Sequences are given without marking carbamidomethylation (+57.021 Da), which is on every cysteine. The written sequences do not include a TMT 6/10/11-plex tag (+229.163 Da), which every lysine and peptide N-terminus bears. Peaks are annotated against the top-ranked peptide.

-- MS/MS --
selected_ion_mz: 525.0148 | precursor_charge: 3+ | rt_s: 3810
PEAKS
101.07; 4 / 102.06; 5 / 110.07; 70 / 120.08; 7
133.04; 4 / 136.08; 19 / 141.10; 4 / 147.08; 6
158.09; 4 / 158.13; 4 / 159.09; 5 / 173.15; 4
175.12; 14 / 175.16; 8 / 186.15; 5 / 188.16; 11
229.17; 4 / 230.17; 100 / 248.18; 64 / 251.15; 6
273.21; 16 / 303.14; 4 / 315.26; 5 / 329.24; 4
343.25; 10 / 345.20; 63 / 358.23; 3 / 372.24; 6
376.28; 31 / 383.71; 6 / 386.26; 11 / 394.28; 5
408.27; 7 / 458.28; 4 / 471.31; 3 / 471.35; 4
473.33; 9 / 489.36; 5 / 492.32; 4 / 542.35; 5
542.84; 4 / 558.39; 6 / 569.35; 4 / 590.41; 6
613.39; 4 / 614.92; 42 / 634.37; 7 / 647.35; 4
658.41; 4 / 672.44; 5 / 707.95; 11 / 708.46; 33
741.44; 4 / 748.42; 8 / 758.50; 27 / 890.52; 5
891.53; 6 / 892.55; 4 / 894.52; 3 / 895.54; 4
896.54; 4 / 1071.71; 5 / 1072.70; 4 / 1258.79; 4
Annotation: 376.28 (y1 +K), 489.36 (y2 +I), 590.41 (y3 +T), 758.50 (y5 +PA), 558.39 (y6++ +K), 614.92 (y7++ +L), 345.20 (b1 +N[+0.9840]), 458.28 (b2 +L), 408.27 (b3++ +K), 542.84 (b6++ +PAT), 471.35 (y2-H2O), 230.17 (tag ion)
Proposed peptides:
* N[+0.9840]LKPATIK	confident, 99%
PTMs: deamidation on N1
Molecular formula: C64[13C]12H132N13[15N]3O18
Calculated monoisotopic mass: 1572.0219 Da
Error: +0.4 ppm
Intensity explained: 39%
Bonds covered: 6 of 7
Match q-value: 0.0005
Precursor neutral mass: 1572.023 Da
Order taken from the database: P4-A5

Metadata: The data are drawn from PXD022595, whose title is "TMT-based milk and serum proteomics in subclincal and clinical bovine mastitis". The biological material was derived from Bos taurus. The protease used was trypsin. Acquisition was done on Q Exactive.